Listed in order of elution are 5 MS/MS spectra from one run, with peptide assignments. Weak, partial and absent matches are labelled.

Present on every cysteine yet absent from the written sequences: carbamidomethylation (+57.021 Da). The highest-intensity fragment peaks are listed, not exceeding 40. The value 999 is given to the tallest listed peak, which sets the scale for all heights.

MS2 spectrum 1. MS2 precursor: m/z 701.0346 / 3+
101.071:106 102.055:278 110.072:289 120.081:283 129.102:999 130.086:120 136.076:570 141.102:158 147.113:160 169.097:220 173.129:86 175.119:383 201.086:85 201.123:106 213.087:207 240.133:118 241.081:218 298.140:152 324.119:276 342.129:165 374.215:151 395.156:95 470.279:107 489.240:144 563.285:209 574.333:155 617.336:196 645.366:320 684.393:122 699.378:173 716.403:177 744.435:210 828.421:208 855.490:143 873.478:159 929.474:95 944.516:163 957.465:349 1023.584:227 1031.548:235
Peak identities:
mz,ion
101.071,imm Q
102.055,imm E
175.119,y1
574.333,y5
645.366,y6
699.378,b6
744.435,y7
828.421,b7
873.478,y8
929.474,a8
944.516,y9
957.465,b8
1031.548,y10
Candidate sequences:
1) RLAETQEEISAEVAAKAER, firm
Formula: C87H149N27O33
Cleavages seen: 10 of 18
From protein: Putative RNA-binding protein Luc7-like 2 (LUC7L2, Q9Y383)

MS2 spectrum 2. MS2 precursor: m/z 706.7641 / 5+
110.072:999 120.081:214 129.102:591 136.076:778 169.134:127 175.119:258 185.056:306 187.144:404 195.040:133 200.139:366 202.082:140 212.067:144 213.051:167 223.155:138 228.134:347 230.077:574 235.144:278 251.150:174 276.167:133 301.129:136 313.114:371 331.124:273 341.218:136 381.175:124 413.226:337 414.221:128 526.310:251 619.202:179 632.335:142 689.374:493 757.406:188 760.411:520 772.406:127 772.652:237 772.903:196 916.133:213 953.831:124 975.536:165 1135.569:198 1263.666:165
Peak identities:
mz,ion
110.072,imm H
120.081,imm F
136.076,imm Y
175.119,y1
200.139,internal KA
202.082,a2
212.067,b2-H2O
213.051,b2-NH3
223.155,internal IH-CO
228.134,internal IN
230.077,b2
251.150,internal IH
276.167,y2
301.129,internal HY
313.114,b3-H2O
331.124,b3
341.218,internal INL
413.226,y3
526.310,y4
632.335,y10²⁺
689.374,y5
757.406,y12²⁺
760.411,y6
916.133,y21³⁺
953.831,y22³⁺
975.536,y8
1135.569,y9
1263.666,y10
Candidate sequences:
1) DNTINLIHTFRDYLHYHIKCSKAYIHTR, firm
Formula: C159H241N47O43S
Cleavages seen: 14 of 27
From protein: Actin-related protein 2/3 complex subunit 2 (ARPC2, O15144)

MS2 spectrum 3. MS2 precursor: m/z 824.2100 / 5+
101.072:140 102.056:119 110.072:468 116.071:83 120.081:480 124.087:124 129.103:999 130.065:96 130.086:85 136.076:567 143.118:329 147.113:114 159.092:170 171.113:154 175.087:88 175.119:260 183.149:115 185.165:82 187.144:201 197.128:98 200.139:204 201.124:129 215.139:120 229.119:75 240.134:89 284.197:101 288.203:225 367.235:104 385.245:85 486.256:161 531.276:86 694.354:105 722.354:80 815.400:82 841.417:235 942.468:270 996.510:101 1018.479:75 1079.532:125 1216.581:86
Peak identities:
mz,ion
102.056,imm E
110.072,imm H
120.081,imm F
136.076,imm Y
143.118,a2
159.092,imm W
171.113,b2
175.119,y1
187.144,internal LT-CO
197.128,internal LT-H2O
215.139,internal LT
284.197,b3
288.203,y2
367.235,b4-H2O
385.245,b4
694.354,y5
841.417,y6
942.468,y7
1079.532,y8
1216.581,y9
Candidate sequences:
1) GILTLKYPMEHGIITNWDDM[+15.9949]EKIWHHTFYNELR, tentative
2) GILTLKYPM[+15.9949]EHGIITNWDDMEKIWHHTFYNELR, tentative
Too few site-determining ions to place the modification firmly.

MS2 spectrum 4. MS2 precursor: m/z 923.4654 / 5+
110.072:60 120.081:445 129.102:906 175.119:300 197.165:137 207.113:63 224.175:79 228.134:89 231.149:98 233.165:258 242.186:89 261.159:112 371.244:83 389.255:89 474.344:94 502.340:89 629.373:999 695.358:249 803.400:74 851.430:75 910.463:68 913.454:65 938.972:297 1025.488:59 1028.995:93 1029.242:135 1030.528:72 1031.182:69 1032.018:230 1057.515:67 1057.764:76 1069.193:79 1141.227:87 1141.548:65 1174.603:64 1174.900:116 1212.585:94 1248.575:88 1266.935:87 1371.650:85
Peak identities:
mz,ion
110.072,imm H
120.081,imm F
175.119,y1
224.175,b2-H2O
228.134,internal IGG
233.165,internal LF-CO
242.186,b2
261.159,internal LF
371.244,b3-H2O
389.255,b3
474.344,a4
502.340,b4
629.373,y5
695.358,y11²⁺
803.400,y13²⁺
851.430,y14-NH3²⁺
910.463,y15²⁺
938.972,y16²⁺
1030.528,y25³⁺
1032.018,y17²⁺
Candidate sequences:
1) KLFIGGLSFETTDDSLREHFEKWGTLTDCVVMRDPQTKR, good
Formula: C203H318N56O63S2
Cleavages seen: 11 of 38
From protein: Heterogeneous nuclear ribonucleoprotein A3 (HNRNPA3, P51991)

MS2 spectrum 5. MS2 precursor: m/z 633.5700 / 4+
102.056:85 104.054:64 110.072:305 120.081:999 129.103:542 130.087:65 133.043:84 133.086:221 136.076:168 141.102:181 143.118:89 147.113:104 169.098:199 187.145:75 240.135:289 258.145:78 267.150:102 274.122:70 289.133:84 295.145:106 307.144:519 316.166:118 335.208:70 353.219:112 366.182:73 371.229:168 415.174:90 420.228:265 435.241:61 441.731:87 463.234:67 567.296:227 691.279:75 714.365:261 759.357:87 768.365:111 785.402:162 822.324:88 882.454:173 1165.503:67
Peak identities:
mz,ion
102.056,a1
104.054,imm M
110.072,imm H
120.081,imm F
129.103,y1-H2O
130.087,y1-NH3
133.043,imm C(cam)
136.076,imm Y
141.102,internal PA-CO
147.113,y1
169.098,internal PA
240.135,b2-H2O
258.145,b2
267.150,internal FF-CO
274.122,internal LC
289.133,y2-H2O
295.145,internal FF
307.144,y2
316.166,internal PAF
353.219,b3-H2O
366.182,internal AFF
371.229,b3
415.174,internal HYN
420.228,y3
441.731,y7²⁺
463.234,internal PAFF
567.296,y4
714.365,y5
759.357,b12-H2O²⁺
768.365,b12²⁺
785.402,y6
882.454,y7
Candidate sequences:
1) EKLTELMFEHYNIPAFFLCK selected as M+1, good
Formula: C119H176N26O31S2
Cleavages seen: 10 of 19
From protein: Actin-like protein 6A (ACTL6A, O96019)

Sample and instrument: The material is from Homo sapiens. Experimental condition: material: peripheral blood mononuclear cells; treatment: inflammatory stimulation plus dexamethasone; extract: nuclear proteins; method: Q Exactive LC-MS/MS. Proteolytic enzyme: trypsin. Dissociation method: HCD.